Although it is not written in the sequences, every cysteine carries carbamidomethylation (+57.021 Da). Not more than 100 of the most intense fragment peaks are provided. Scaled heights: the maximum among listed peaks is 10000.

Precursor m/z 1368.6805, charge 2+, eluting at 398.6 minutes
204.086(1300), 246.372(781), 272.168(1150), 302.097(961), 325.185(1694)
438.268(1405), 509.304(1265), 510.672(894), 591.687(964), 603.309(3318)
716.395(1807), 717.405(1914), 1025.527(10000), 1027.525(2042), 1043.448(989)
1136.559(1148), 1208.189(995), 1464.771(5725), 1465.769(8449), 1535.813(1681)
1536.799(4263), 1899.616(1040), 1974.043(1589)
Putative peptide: GEDGEFEPLNIAPLTQPPDLPEVMK
Probability: 90%
Modified residues: none; Formula: C122H190N28O41S; Precursor mass error: +3.7 ppm; Bonds covered: 6 of 24; Precursor neutral mass: 2735.346 Da
Assignments: b3 = 302.097, int(PLN) = 325.185, int(PLNI) = 438.268, int(PLNIA) = 509.304, y5 = 603.309, y6 = 716.395, y9 = 1025.527, y10-NH3 = 1136.559, y13 = 1464.771, y13 M+1 = 1465.769, y14 = 1535.813

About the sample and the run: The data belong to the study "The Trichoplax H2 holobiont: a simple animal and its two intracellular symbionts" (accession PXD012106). The sample material stems from Trichoplax sp. H2. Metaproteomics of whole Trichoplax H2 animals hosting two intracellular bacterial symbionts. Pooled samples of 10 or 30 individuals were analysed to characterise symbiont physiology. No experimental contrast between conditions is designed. Recorded for this sample: material: whole animals. Proteins were cut into peptides with trypsin. Instrument: Q Exactive; fragmentation: HCD.